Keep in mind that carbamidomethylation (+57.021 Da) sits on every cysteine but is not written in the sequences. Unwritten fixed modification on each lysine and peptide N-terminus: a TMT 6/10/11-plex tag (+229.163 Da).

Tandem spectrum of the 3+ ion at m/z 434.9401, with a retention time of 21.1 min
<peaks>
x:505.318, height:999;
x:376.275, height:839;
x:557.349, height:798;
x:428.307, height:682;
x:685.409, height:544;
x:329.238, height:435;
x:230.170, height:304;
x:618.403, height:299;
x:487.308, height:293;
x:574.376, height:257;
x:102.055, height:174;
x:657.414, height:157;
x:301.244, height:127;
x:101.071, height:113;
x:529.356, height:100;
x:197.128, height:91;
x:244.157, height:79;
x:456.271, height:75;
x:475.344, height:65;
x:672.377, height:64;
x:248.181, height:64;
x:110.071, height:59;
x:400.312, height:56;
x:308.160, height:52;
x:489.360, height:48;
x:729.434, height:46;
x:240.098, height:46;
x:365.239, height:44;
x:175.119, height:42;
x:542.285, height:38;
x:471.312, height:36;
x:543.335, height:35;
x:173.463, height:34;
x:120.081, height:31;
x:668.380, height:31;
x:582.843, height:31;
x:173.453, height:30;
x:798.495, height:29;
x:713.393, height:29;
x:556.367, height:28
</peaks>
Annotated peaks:
| m/z | ion |
|---|---|
| 376.275 | y1 +K |
| 505.318 | y2 +E |
| 618.403 | y3 +L |
| 329.238 | b1 +V |
| 428.307 | b2 +V |
| 557.349 | b3 +E |
| 685.409 | b4 +Q |
| 798.495 | b5 +L |
| 487.308 | y2-H2O |
| 244.157 | y2-H2O++ |
| 729.434 | y4-NH3 |
| 668.380 | b4-NH3 |
| 301.244 | a1 |
| 400.312 | a2 |
| 529.356 | a3 |
| 657.414 | a4 |
| 101.071 | Imm-Q |
| 102.055 | Imm-E |
| 230.170 | cleaved tag |
Best candidate: VVEQLEK
P(correct): 0.99
Molecular formula: C53[13C]8H105N11[15N]2O17; Monoisotopic mass: 1301.7960 Da; Bond coverage: 6 of 6

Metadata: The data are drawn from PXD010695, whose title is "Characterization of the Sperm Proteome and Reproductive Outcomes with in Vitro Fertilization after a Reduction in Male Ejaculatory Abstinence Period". Source organism: Homo sapiens. Sample conditions: material: sperm from semen; clinical group: normal. Enzymatic digestion was performed using trypsin. Instrument: Orbitrap Fusion (fragmentation by HCD).